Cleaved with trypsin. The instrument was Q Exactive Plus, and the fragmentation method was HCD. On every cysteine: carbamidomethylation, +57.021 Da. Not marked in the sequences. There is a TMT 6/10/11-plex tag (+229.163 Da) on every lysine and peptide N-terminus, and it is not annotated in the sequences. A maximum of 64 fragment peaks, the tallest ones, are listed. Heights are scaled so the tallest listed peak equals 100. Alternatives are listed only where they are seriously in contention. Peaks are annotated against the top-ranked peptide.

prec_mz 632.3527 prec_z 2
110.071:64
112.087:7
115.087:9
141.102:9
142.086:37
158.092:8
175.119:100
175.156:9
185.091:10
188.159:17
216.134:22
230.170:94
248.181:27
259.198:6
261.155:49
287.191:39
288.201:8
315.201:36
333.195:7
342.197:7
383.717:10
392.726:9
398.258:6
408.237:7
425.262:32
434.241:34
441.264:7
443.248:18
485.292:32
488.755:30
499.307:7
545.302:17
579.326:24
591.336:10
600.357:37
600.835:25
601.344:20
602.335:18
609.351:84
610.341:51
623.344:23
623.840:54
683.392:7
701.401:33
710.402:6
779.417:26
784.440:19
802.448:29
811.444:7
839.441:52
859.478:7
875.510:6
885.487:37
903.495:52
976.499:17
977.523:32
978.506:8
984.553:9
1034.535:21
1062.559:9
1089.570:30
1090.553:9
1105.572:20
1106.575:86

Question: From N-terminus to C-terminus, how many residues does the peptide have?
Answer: Length: 9 residues.

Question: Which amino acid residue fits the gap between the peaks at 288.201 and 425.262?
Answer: The spacing of 137.061 matches histidine (H), whose residue mass is 137.059.

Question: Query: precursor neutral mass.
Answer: 1262.691 Da [(m/z − 1.00728) × 2].

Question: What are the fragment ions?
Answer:
175.119 y1
230.170 whole tag
110.071 immonium H
623.840 p-NH3^2
839.441 b6
287.191 b1
485.292 b3
425.262 y3
977.523 y8
1089.570 b8
488.755 b7^2
779.417 y6
623.344 p-H2O^2
976.499 b7
545.302 b8^2
158.092 y1-NH3
288.201 y2
811.444 a6
408.237 y3-NH3
112.087 immonium R-NH3
710.402 b5
259.198 a1

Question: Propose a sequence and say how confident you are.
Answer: {"GPTPQEHLR": 0.99}

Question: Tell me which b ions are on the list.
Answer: b1, b3, b5, b6, b7 and b8.

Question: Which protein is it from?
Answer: GNAT family N-acetyltransferase (D0Y83_07825, A0A5P6NB64), residues 189 to 197; it is shared, with other genes numbering 1.